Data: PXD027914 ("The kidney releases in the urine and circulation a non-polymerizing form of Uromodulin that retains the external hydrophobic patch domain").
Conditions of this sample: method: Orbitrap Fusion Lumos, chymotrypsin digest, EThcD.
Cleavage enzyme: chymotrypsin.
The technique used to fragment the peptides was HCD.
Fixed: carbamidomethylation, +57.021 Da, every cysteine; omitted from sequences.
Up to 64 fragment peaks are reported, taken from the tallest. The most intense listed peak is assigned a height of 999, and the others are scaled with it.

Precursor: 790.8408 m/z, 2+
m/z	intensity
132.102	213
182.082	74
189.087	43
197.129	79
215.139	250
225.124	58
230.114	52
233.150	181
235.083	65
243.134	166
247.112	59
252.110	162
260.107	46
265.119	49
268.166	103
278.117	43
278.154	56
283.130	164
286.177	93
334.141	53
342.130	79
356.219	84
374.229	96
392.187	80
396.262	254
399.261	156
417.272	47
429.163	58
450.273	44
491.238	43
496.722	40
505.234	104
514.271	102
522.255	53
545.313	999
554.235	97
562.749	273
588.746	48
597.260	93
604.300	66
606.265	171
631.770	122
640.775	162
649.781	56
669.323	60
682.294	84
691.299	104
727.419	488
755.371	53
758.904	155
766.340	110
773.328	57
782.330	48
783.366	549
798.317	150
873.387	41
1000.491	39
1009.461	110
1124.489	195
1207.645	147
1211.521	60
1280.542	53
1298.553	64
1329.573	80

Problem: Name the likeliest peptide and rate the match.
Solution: NHNRFNPEDSSTY
Assignment confidence: firm

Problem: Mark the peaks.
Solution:
  783.366 b6
  562.749 b9++
  1124.489 b9
  606.265 b10++
  283.130 y2
  252.110 b2
  640.775 b11-H2O++
  798.317 y7
  1009.461 b8
  766.340 b6-NH3
  505.234 b8++
  691.299 b12-H2O++
  554.235 b9-NH3++
  597.260 b10-H2O++
  1329.573 y11
  392.187 b6++
  342.130 int. PED
  182.082 y1
  235.083 b2-NH3
  1298.553 b11
  1211.521 b10
  669.323 b5
  429.163 int. PEDS
  649.781 b11++
  522.255 b4
  755.371 a6
  1280.542 b11-H2O
  265.119 y2-H2O
  782.330 precursor-NH3++
  189.087 int. ST
  496.722 b8-NH3++